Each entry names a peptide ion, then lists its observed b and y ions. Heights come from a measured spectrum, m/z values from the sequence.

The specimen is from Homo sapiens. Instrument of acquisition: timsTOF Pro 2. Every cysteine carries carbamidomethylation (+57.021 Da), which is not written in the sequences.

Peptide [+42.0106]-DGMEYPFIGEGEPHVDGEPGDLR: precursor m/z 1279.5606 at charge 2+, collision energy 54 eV
288.203: 76.4% y2
557.304: 58.3% y5
638.213: 95.3% b5
743.368: 100.0% y7
858.395: 56.7% y8
957.464: 81.9% y9
1181.482: 77.1% b10
1191.575: 52.0% y11
1377.639: 35.4% y13
1563.703: 39.4% y15

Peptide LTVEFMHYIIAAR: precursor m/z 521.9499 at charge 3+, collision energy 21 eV
317.193: 46.1% y3
422.245: 49.2% y7^2+
430.277: 59.7% y4
543.361: 24.3% y5
561.300: 60.0% y9^2+
567.786: 33.8% b9^2+
625.821: 100.0% y10^2+
675.355: 58.2% y11^2+
706.425: 31.4% y6
725.879: 60.0% y12^2+
843.484: 35.7% y7
974.524: 56.3% y8
1021.481: 16.3% b8

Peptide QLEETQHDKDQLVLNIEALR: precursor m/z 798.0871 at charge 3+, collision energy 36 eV
488.283: 31.2% y4
601.283: 11.9% b5
601.367: 100.0% y5
715.410: 42.4% y6
763.930: 33.8% y13^2+
782.884: 82.2% b13^2+
828.494: 17.8% y7
832.460: 45.7% y14^2+
839.426: 17.5% b14^2+
896.489: 23.4% y15^2+
927.562: 28.6% y8
1040.646: 17.1% y9

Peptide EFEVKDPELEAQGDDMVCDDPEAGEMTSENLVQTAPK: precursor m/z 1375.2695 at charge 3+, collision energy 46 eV
544.309: 52.5% y5
643.377: 48.9% y6
748.351: 38.1% b6
756.461: 20.9% y7
870.504: 100.0% y8
901.435: 46.0% y17^2+
974.447: 20.1% b8
1016.462: 56.1% y19^2+
1086.579: 53.2% y10
1087.531: 66.2% b9
1161.973: 59.7% b20^2+
1216.573: 56.1% b10
1403.571: 77.7% b25^2+
1415.669: 37.4% b12

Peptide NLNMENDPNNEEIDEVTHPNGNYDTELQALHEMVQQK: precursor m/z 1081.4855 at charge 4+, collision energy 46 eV
228.134: 46.0% b2
342.177: 39.9% b3
473.218: 52.0% b4
502.298: 19.2% y4
602.260: 66.2% b5
606.314: 50.0% y10^2+
633.339: 28.8% y5
762.381: 49.5% y6
831.330: 55.6% b7
928.383: 45.5% b8
1012.524: 45.5% y8
1083.562: 100.0% y9
1108.026: 52.5% y19^2+
1227.079: 47.5% y21^2+
1276.614: 22.7% y22^2+
1453.747: 21.2% y12

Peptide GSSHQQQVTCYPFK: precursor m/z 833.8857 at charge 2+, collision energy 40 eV
369.152: 87.7% b4
391.234: 68.8% y3
554.297: 55.7% y4
753.327: 77.3% b7
815.376: 84.9% y6
852.396: 100.0% b8
914.444: 71.7% y7
1042.503: 63.2% y8
1170.561: 60.4% y9
1276.537: 88.7% b11

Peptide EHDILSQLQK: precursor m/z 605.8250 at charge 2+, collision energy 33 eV
382.136: 72.5% b3
495.220: 28.1% b4
603.346: 94.4% y5
608.304: 58.7% b5
695.336: 50.6% b6
716.430: 84.4% y6
823.394: 33.1% b7
829.514: 100.0% y7
936.479: 26.2% b8
944.541: 54.4% y8

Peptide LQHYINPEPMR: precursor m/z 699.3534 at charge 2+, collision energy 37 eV
379.209: 37.4% b3
532.255: 75.7% y4
542.272: 79.4% b4
629.308: 68.2% y5
655.356: 80.4% b5
743.350: 92.5% y6
769.399: 91.6% b6
856.435: 58.0% y7
1019.498: 100.0% y8
1156.557: 39.3% y9

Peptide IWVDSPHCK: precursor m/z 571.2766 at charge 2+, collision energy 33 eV
307.143: 100.0% y2
444.202: 59.0% y3
541.255: 28.5% y4
601.298: 20.8% b5
628.287: 28.5% y5
743.314: 57.6% y6
842.383: 92.4% y7

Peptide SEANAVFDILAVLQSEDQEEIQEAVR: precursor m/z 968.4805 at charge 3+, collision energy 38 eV
473.199: 45.6% b5
572.267: 59.7% b6
602.326: 100.0% y5
715.410: 50.0% y6
719.336: 20.2% b7
844.452: 53.5% y7
973.495: 92.1% y8

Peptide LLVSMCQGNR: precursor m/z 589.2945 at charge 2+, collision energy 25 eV
227.175: 71.6% b2
326.244: 66.5% b3
346.183: 68.0% y3
413.276: 63.4% b4
474.242: 64.0% y4
544.316: 50.2% b5
634.273: 100.0% y5
704.347: 36.5% b6
765.313: 98.5% y6
832.406: 64.5% b7
852.345: 68.5% y7
951.414: 75.1% y8
1064.498: 40.6% y9